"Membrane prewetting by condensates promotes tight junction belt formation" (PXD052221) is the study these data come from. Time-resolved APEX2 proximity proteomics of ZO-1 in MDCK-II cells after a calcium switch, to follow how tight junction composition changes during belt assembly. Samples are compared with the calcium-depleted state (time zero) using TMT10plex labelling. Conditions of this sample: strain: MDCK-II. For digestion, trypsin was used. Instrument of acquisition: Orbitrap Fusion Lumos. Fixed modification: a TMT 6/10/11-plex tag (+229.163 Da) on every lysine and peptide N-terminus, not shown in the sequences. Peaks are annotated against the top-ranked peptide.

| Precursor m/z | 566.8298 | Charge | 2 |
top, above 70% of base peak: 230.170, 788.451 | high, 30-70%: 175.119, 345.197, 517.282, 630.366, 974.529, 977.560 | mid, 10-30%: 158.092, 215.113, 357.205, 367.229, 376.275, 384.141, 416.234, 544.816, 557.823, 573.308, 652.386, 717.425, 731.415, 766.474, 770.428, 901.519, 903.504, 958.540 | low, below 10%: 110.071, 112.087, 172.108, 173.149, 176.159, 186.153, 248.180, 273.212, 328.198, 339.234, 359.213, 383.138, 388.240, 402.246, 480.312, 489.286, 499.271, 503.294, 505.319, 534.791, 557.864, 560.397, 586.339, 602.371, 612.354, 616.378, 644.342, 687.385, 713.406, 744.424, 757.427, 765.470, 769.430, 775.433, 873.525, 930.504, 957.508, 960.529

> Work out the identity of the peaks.
175.119 is y1, 402.246 is y4, 503.294 is y5, 616.378 is y6, 717.425 is y7, 359.213 is y7++, 345.197 is b1, 416.234 is b2, 517.282 is b3, 630.366 is b4, 731.415 is b5, 901.519 is b7, 958.540 is b8, 158.092 is y1-NH3, 215.113 is y2-NH3, 328.198 is y3-NH3, 499.271 is b3-H2O, 612.354 is b4-H2O, 713.406 is b5-H2O, 770.428 is b6-H2O, 388.240 is a2, 489.286 is a3, 602.371 is a4, 873.525 is a7, 557.823 is precursor-H2O++, 112.087 is imm(R-NH3), 230.170 is tag ion

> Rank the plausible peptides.
DATLTGLGR - 0.99